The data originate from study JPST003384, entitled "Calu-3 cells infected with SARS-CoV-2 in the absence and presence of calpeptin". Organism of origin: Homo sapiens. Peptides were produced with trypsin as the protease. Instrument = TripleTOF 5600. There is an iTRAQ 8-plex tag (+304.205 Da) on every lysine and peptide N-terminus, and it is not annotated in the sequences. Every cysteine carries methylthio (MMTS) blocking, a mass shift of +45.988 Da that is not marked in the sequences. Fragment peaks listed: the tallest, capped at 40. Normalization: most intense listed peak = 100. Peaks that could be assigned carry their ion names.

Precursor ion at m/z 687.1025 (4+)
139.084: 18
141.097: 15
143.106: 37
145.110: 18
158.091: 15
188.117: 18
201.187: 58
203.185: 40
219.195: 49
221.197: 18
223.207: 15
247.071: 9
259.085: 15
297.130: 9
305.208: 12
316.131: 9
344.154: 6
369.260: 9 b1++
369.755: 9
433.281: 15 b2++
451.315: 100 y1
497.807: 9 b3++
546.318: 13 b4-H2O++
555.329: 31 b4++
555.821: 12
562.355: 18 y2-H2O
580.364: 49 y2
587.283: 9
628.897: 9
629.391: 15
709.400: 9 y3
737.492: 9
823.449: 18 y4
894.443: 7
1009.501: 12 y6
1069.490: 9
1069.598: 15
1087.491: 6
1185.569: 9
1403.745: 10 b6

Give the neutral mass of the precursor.
Result 2744.381 Da; calc: (m/z − 1.00728) × 4.

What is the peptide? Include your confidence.
1. KQEDFM[Oxidation]TTMDANEEK: 85%
2. KQEDFMTTM[Oxidation]DANEEK: 15%
Positional isomers that this scan does not fully resolve.

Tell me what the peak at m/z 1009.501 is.
Ion y6 is the peak at m/z 1009.501: the last 6 residues (DANEEK), charge 1+.